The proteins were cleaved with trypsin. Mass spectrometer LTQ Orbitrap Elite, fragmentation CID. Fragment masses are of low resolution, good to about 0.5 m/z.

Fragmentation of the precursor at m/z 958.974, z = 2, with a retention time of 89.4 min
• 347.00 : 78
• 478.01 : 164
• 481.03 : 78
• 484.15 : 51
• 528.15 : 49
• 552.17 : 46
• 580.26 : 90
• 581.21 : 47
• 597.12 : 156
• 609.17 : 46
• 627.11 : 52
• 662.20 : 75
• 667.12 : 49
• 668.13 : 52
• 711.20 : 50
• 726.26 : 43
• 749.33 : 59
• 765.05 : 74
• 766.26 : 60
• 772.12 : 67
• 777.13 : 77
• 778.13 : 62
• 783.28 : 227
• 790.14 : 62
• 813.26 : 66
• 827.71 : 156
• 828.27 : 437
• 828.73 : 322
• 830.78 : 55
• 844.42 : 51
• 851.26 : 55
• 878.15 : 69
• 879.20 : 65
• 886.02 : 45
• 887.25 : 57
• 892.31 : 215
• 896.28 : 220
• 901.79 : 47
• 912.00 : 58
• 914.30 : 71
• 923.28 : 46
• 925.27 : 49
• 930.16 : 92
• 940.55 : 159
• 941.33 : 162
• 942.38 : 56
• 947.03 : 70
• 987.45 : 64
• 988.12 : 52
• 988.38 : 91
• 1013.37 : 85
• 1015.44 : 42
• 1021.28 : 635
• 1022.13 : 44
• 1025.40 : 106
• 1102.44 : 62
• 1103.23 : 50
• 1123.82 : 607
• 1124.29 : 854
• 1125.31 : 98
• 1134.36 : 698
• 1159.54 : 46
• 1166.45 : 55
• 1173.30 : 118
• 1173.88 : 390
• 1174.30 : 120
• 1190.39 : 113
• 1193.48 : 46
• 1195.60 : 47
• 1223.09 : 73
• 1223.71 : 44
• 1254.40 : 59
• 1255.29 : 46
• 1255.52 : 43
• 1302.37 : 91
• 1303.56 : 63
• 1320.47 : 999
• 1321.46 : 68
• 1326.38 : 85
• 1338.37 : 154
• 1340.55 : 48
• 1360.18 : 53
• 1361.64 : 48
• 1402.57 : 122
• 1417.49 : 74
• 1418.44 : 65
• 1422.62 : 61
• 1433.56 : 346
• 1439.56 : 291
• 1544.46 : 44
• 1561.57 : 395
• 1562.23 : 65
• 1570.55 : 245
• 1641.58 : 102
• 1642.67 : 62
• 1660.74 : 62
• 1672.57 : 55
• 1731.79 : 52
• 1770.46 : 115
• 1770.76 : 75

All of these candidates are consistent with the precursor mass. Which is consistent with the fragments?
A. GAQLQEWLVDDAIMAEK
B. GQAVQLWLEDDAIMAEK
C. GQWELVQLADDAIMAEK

Selected: B, GQAVQLWLEDDAIMAEK. Counting the matched b and y ions gives 17 for A, 25 for B and 15 for C.

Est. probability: 99%
Identified fragments: 347.00 (y3); 478.01 (y4); 484.15 (b5); 580.26 (b6-17); 581.21 (b6-17 13C); 597.12 (b6); 662.20 (y6); 777.13 (y7); 783.28 (b7); 830.78 (y14(2+)); 892.31 (y8); 896.28 (b8); 930.16 (y16(2+)); 1021.28 (y9); 1022.13 (y9 13C); 1025.40 (b9); 1134.36 (y10); 1302.37 (y11-18); 1303.56 (y11-18 13C); 1320.47 (y11); 1321.46 (y11 13C); 1326.38 (b12); 1422.62 (b13-17); 1433.56 (y12); 1439.56 (b13); 1561.57 (y13); 1570.55 (b14); 1641.58 (b15); 1660.74 (y14); 1731.79 (y15); 1770.76 (b16)